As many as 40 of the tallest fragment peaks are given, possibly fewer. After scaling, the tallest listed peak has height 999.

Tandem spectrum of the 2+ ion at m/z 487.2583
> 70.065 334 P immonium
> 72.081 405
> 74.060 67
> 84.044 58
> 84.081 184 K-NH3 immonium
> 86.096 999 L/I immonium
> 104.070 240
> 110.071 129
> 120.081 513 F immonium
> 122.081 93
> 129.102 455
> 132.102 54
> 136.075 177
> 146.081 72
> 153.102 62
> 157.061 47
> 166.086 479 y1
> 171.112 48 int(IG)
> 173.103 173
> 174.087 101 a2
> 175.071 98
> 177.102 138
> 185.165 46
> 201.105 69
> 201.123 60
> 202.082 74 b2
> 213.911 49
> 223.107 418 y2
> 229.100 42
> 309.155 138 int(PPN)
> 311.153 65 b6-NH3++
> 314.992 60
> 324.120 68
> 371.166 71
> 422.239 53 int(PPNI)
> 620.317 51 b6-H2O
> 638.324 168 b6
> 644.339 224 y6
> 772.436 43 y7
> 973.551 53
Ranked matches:
- NSKPPNIGF [99%]
Elemental formula: C44H68N12O13 | Matched intensity: 58% | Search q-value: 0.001 | Protein match: Developmentally-regulated GTP-binding protein 1 (DRG1, Q9Y295) | Residues: 173-181

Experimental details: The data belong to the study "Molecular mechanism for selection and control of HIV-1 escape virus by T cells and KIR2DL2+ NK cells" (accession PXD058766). The study covers Homo sapiens and Human immunodeficiency virus 1. Conditions of this sample: strain: CD4.221-C*12:02; material: B lymphoblastoid cells; treatment: HIV-1 NL4-3 infection; genotype: virus wild type; time: 3 days post infection; extract: HLA class I peptides (W6/32 immunoprecipitation); fraction: odd fraction pool. The experiment did not involve protease digestion of the sample. Instrument = Q Exactive HF.